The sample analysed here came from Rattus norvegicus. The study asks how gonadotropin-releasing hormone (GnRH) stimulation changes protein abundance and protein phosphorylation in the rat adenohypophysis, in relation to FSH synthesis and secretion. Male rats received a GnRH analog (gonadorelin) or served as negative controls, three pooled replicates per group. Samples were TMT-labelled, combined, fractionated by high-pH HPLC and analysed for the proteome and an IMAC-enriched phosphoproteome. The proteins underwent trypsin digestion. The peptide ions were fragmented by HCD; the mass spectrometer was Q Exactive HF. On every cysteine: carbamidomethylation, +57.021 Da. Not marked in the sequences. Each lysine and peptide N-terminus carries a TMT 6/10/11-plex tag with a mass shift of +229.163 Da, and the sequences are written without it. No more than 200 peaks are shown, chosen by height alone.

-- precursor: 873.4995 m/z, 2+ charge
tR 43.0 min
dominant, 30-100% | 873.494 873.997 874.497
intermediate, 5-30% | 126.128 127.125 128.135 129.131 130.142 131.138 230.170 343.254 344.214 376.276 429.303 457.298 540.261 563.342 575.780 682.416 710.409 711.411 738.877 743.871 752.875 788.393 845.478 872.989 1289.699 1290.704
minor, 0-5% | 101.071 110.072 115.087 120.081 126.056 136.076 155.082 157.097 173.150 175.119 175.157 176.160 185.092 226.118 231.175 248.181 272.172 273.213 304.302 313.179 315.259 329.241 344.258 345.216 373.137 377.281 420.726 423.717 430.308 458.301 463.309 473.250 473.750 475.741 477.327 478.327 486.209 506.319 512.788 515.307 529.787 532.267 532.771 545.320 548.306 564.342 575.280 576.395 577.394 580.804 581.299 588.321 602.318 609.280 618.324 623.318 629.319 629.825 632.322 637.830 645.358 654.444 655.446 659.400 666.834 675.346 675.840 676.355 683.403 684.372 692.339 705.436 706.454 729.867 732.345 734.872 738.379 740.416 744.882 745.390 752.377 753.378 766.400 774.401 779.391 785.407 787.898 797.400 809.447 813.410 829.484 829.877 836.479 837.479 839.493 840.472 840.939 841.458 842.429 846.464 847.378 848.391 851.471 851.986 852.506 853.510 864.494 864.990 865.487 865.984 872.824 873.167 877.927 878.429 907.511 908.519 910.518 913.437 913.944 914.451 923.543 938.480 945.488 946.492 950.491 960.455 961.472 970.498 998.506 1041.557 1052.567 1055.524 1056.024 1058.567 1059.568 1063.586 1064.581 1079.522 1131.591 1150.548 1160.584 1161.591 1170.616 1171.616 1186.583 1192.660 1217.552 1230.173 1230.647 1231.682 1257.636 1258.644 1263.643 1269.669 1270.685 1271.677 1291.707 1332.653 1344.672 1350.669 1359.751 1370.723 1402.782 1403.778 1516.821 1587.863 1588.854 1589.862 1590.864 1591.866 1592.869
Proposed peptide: NLPEGVAMEVTK
Match confidence: 0.99
Calculated mass: 1744.9799 Da
Error: +2.6 ppm
Explained intensity: 55%
Bonds covered: 11 of 11
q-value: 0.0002
Order not shown by the fragments: none
Fragment matches:
- y1, 376.28
- y2, 477.33
- y3, 576.40
- y4, 705.44
- y5, 836.48
- y6, 907.51
- y8, 1063.59
- y9, 1192.66
- y10, 1289.70
- y10^2, 645.36
- y11, 1402.78
- b1, 344.21
- b2, 457.30
- b4, 683.40
- b5, 740.42
- b6, 839.49
- b7, 910.52
- b8, 1041.56
- b9, 1170.62
- b10, 1269.67
- b11, 1370.72
- y9-NH3^2, 588.32
- a2, 429.30
- prec-H2O^2, 864.49
- prec-NH3^2, 864.99
- prec^2, 873.49
- intact tag, 230.17
- reporter ion, 126.13
- reporter ion, 127.13
- reporter ion, 128.14
- reporter ion, 129.13
- reporter ion, 130.14
- reporter ion, 131.14
- intact tag+i, 231.18
- b1+i, 345.22
- y1+i, 377.28
- a2+i, 430.31
- b2+i, 458.30
- y2+i, 478.33
- y3+i, 577.39
- y5+i, 837.48
- prec-NH3^2+i, 865.49
- prec-NH3^2+2i, 865.98
- prec^2+i, 874.00
- prec^2+2i, 874.50
- y6+i, 908.52
- y8+i, 1064.58
- b9+i, 1171.62
- y10+i, 1290.70
- y10+2i, 1291.71
- y11+i, 1403.78